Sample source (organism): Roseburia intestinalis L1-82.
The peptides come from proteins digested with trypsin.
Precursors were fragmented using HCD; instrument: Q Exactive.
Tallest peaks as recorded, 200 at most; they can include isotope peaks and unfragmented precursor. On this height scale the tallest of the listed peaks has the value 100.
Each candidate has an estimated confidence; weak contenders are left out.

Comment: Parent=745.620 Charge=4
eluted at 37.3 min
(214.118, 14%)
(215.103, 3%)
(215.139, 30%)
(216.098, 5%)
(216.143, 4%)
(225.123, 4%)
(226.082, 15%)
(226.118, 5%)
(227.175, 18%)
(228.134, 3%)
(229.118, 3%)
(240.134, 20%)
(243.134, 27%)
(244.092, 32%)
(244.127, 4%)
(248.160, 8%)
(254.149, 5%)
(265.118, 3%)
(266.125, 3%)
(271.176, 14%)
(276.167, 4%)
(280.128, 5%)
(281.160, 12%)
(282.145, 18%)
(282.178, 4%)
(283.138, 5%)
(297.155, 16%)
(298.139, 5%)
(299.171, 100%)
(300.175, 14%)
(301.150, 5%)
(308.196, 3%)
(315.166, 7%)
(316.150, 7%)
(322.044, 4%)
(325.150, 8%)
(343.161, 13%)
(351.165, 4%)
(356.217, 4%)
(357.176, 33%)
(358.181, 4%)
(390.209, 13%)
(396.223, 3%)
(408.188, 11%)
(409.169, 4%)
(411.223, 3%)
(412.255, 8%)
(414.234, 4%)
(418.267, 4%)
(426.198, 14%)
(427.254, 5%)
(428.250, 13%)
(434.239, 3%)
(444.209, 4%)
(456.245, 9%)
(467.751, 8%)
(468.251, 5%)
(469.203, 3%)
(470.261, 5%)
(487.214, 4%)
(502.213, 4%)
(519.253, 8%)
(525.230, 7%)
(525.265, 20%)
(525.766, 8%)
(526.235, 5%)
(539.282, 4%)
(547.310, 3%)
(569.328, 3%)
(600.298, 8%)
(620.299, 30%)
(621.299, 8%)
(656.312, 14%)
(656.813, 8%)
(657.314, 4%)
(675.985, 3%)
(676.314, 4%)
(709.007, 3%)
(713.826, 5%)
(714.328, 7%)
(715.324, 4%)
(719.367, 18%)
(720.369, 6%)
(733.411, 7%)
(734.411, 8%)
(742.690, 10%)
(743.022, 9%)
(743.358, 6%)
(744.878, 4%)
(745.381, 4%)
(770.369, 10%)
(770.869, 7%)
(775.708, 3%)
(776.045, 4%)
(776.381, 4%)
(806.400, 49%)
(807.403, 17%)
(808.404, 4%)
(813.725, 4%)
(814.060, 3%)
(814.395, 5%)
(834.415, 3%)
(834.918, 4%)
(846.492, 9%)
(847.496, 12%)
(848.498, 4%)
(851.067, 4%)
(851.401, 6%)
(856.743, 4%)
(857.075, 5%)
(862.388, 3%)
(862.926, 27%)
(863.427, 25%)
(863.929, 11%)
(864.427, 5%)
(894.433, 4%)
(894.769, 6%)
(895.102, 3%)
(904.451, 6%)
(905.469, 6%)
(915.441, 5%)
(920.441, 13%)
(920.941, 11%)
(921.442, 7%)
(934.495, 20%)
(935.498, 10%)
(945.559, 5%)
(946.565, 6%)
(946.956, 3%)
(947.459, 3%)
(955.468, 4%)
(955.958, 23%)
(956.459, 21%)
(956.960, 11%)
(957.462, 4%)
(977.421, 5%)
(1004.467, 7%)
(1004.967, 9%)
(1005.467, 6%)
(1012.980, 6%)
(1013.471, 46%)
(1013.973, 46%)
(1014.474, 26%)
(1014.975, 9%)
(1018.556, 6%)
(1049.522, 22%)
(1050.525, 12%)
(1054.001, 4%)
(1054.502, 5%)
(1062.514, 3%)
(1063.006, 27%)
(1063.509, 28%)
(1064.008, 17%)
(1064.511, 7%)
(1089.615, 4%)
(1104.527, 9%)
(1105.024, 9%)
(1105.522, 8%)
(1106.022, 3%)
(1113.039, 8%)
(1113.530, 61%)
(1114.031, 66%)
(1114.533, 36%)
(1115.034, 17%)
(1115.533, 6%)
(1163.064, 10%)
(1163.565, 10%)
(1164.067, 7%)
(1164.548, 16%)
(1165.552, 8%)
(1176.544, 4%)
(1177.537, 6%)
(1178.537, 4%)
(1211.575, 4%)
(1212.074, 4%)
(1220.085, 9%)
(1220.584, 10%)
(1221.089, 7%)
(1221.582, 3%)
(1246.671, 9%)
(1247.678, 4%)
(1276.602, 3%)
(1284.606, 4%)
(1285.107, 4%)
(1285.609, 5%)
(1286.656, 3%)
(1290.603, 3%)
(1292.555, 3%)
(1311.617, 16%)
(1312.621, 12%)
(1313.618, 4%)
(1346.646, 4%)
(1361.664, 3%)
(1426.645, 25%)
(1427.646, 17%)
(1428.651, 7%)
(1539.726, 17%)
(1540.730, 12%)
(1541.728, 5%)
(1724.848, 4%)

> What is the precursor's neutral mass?
Mass (neutral) 2978.451 Da, computed as (m/z − 1.00728) × 4.

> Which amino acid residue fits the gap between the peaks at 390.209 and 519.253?
The gap comes to 129.044. The residue that fits is glutamate (E), residue mass 129.043.

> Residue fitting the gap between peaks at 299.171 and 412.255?
Between the peaks lies a gap of 113.084, matching leucine or isoleucine (L/I), for which the residue mass is 113.084.

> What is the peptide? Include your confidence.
{"NALLENVTVDAN[Deamidated]GKIDFDDKSVTENTR": "99%"}

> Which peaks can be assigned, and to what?
* 276.167 = y2
* 390.209 = y3
* 519.253 = y4
* 620.299 = y5
* 719.367 = y6
* 806.400 = y7
* 934.495 = y8
* 467.751 = y8++
* 1049.522 = y9
* 525.265 = y9++
* 1164.548 = y10
* 1311.617 = y11
* 656.312 = y11++
* 1426.645 = y12
* 713.826 = y12++
* 1539.726 = y13
* 770.369 = y13++
* 834.415 = y14++
* 1724.848 = y15
* 862.926 = y15++
* 920.441 = y16++
* 955.958 = y17++
* 1013.471 = y18++
* 675.985 = y18+++
* 1063.006 = y19++
* 709.007 = y19+++
* 1113.530 = y20++
* 742.690 = y20+++
* 1163.064 = y21++
* 775.708 = y21+++
* 1220.085 = y22++
* 813.725 = y22+++
* 1284.606 = y23++
* 856.743 = y23+++
* 894.433 = y24+++
* 299.171 = b3
* 412.255 = b4
* 834.918 = b16++
* 946.956 = y17-H2O++
* 1004.467 = y18-H2O++
* 1054.001 = y19-H2O++
* 1104.527 = y20-H2O++
* 1211.575 = y22-NH3++
* 281.160 = b3-H2O
* 282.145 = b3-NH3
* 271.176 = a3
* 214.118 = internal NV
* 215.103 = internal VD
* 215.139 = internal LE-CO
* 216.098 = internal NT
* 225.123 = internal LE-H2O
* 226.082 = internal EN-H2O
* 227.175 = internal LL
* 229.118 = internal ID
* 243.134 = internal LE
* 244.092 = internal EN
* 297.155 = internal NVT-H2O
* 298.139 = internal TVD-H2O
* 301.150 = internal N[Deamidated]GK
* 315.166 = internal NVT
* 316.150 = internal TVD
* 325.150 = internal ENV-H2O
* 343.161 = internal ENV
* 356.217 = internal LLE
* 357.176 = internal LEN
* 414.234 = internal NVTV
* 427.254 = internal ALLE
* 444.209 = internal ENVT
* 456.245 = internal LENV
* 470.261 = internal LLEN
* 216.143 = internal LE-CO isotope
* 300.175 = b3 isotope
* 358.181 = internal LEN isotope
* 468.251 = y8++ isotope
* 525.766 = y9++ isotope
* 621.299 = y5 isotope
* 656.813 = y11++ isotope
* 657.314 = y11++ 2nd isotope
* 676.314 = y18+++ isotope
* 714.328 = y12++ isotope
* 720.369 = y6 isotope
* 743.022 = y20+++ isotope
* 743.358 = y20+++ 2nd isotope
* 770.869 = y13++ isotope
* 776.045 = y21+++ isotope
* 776.381 = y21+++ 2nd isotope
* 807.403 = y7 isotope
* 808.404 = y7 2nd isotope
* 814.060 = y22+++ isotope
* 814.395 = y22+++ 2nd isotope
* 857.075 = y23+++ isotope
* 863.427 = y15++ isotope
* 863.929 = y15++ 2nd isotope
* 864.427 = y15++ 3rd isotope
* 894.769 = y24+++ isotope
* 895.102 = y24+++ 2nd isotope
* 920.941 = y16++ isotope
* 921.442 = y16++ 2nd isotope
* 935.498 = y8 isotope
* 947.459 = y17-H2O++ isotope
* 956.459 = y17++ isotope
* 956.960 = y17++ 2nd isotope
* 957.462 = y17++ 3rd isotope
* 1004.967 = y18-H2O++ isotope
* 1005.467 = y18-H2O++ 2nd isotope
* 1013.973 = y18++ isotope
* 1014.474 = y18++ 2nd isotope
* 1014.975 = y18++ 3rd isotope
* 1050.525 = y9 isotope
* 1054.502 = y19-H2O++ isotope
* 1063.509 = y19++ isotope
* 1064.008 = y19++ 2nd isotope
* 1064.511 = y19++ 3rd isotope
* 1105.024 = y20-H2O++ isotope
* 1105.522 = y20-H2O++ 2nd isotope
* 1106.022 = y20-H2O++ 3rd isotope
* 1114.031 = y20++ isotope
* 1114.533 = y20++ 2nd isotope
* 1115.034 = y20++ 3rd isotope
* 1163.565 = y21++ isotope
* 1164.067 = y21++ 2nd isotope
* 1165.552 = y10 isotope
* 1212.074 = y22-NH3++ isotope
* 1220.584 = y22++ isotope
* 1221.089 = y22++ 2nd isotope
* 1221.582 = y22++ 3rd isotope
* 1285.107 = y23++ isotope
* 1285.609 = y23++ 2nd isotope
* 1312.621 = y11 isotope
* 1313.618 = y11 2nd isotope
* 1427.646 = y12 isotope
* 1428.651 = y12 2nd isotope
* 1540.730 = y13 isotope
* 1541.728 = y13 2nd isotope

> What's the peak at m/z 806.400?
m/z 806.400 is due to y7, that is, the last 7 residues (SVTENTR), charge 1+.

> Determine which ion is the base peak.
m/z 299.171, ion b3, the first 3 residues (NAL), charge 1+.

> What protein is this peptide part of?
Phosphoenolpyruvate carboxykinase (ATP) (pckA, C7GDF5), residues 301 to 327.

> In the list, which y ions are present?
y2, y3, y4, y5, y6, y7, y8, y9, y10, y11, y12, y13, y14, y15, y16, y17, y18, y19, y20, y21, y22, y23 and y24.